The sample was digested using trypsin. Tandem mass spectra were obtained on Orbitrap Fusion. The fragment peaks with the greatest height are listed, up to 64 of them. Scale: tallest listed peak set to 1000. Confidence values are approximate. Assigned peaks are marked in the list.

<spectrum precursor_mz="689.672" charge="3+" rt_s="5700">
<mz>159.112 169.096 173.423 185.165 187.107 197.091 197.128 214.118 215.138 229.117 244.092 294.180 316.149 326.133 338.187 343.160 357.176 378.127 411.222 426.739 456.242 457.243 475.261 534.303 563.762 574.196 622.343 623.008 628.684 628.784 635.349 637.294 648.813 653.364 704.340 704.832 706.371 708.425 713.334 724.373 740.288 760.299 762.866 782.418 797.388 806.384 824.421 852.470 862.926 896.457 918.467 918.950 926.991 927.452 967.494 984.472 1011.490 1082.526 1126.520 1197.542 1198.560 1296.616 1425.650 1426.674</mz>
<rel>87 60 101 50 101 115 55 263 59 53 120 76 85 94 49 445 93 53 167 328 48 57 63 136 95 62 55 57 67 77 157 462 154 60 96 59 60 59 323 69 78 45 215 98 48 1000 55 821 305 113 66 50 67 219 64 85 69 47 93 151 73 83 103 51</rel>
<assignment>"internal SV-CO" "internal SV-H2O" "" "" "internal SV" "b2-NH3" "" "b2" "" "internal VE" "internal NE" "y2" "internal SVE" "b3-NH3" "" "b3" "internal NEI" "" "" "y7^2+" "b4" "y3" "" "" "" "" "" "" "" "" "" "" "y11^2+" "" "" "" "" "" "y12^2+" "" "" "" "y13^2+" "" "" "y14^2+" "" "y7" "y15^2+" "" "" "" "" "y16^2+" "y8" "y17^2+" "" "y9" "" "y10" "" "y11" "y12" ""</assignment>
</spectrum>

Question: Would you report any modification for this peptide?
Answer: None.

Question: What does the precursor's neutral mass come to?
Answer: 2065.994 Da. Working: subtract the proton mass 1.00728 from the m/z, then multiply by 3.

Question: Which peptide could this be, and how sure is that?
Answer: VNEISVEVDDDPRAAYFK (99%)

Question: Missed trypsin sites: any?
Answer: 1, after R13.

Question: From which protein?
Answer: Aspartate carbamoyltransferase (pyrB, A0A3E2VGE1, Enterocloster citroniae), residues 267 to 284 (not unique: other genes encoding it, 2).

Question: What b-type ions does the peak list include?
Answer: b2, b3 and b4.